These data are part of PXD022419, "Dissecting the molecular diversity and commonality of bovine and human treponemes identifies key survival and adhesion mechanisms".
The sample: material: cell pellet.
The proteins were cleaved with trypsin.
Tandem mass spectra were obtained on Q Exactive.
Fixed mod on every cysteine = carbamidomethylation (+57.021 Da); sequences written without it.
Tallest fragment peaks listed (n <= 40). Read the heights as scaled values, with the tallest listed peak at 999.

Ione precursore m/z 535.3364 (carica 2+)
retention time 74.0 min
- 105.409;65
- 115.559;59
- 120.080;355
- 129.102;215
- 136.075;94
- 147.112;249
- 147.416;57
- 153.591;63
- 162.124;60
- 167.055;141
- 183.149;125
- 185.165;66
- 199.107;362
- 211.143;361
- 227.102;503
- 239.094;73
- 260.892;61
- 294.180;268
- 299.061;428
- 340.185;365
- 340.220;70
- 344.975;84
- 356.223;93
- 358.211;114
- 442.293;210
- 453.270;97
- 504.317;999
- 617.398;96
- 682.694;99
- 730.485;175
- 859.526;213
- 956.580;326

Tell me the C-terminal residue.
Lysine, written K.

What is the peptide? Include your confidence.
LPELLPLFK (99%)

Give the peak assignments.
y1 at 147.112 | y2 at 294.180 | y4 at 504.317 | y5 at 617.398 | y6 at 730.485 | y7 at 859.526 | y8 at 956.580 | b2 at 211.143 | b3 at 340.185 | b4 at 453.270 | y1-18 at 129.102 | a2 at 183.149 | PE-28 internal at 199.107 | PE internal at 227.102 | PLF internal at 358.211 | imm. F at 120.080

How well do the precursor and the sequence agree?
Theoretical m/z 535.3364; mass error -0.1 ppm.

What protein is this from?
Bifunctional NAD(P)H-hydrate repair enzyme (nnrD, A0AA87NMM3, Treponema medium), residues 360 to 368.